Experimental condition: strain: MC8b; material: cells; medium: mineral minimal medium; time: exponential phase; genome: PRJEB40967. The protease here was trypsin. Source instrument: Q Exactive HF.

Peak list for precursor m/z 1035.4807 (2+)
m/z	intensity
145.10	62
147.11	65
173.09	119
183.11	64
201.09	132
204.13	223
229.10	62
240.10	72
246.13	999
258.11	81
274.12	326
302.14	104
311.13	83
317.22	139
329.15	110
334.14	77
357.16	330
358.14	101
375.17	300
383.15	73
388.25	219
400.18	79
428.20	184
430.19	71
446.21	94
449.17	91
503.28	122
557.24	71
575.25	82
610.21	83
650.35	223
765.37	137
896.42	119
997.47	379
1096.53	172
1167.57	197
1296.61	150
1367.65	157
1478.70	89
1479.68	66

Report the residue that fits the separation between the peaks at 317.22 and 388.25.
They sit 71.03 apart, and that matches alanine (A) (residue mass 71.04).

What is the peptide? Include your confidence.
C[+57.0215]ITAEQAEAVTMDFDALGK [near certain]

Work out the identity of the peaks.
145.10 internal-TA-CO; 147.11 y1; 173.09 internal-TA; 201.09 internal-AE; 204.13 y2; 240.10 internal-EQ-H2O; 246.13 a2; 258.11 internal-EQ; 274.12 b2; 302.14 internal-TAE; 311.13 internal-AEQ-H2O; 317.22 y3; 329.15 internal-AEQ; 334.14 internal-FDA; 357.16 b3-H2O; 375.17 b3; 388.25 y4; 400.18 internal-AEQA; 428.20 b4-H2O; 430.19 internal-TAEQ; 446.21 b4; 449.17 internal-DFDA; 503.28 y5; 557.24 b5-H2O; 575.25 b5; 650.35 y6; 765.37 y7; 896.42 y8; 997.47 y9; 1096.53 y10; 1167.57 y11; 1296.61 y12; 1367.65 y13

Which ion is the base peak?
The annotation at m/z 246.13 is a2, which stands for the first 2 residues (CI), charge 1+, minus CO.

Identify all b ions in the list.
b2, b3, b4 and b5.

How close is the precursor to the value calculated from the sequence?
The theoretical value, m/z 1035.4795, yields a relative error of +1.1 ppm.

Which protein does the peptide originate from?
NADH-quinone oxidoreductase subunit F (SAMN04488557_2062, A0A1I7NG43, Hyphomicrobium facile), residues 291 to 309.